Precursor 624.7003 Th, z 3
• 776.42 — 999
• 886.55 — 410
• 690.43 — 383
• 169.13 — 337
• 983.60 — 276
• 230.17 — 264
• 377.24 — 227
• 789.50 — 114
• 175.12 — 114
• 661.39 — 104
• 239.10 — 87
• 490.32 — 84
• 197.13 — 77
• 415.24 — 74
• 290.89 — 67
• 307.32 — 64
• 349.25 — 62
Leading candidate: (tmt)-FLGNDIPPVFAIIAR
Match probability: 0.50
Lower-ranked matches: (tmt)-FLGNDLPPVFAIIAR (confidence 0.50)
Leucine and isoleucine cannot be told apart here.
Explained peaks for the leading candidate:
169.13 → internal PV-CO
175.12 → y1
197.13 → internal PV
230.17 → tag ion
349.25 → a1
377.24 → b1
415.24 → internal PVFA
490.32 → b2
661.39 → b4
690.43 → y6
776.42 → b5
789.50 → y7
886.55 → y8
983.60 → y9

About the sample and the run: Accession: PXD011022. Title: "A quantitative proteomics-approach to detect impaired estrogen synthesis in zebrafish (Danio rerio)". Sample: Danio rerio. Sample details: material: testis; time: 21 days exposure. Proteolysis was carried out with trypsin. Instrument of acquisition: Q Exactive.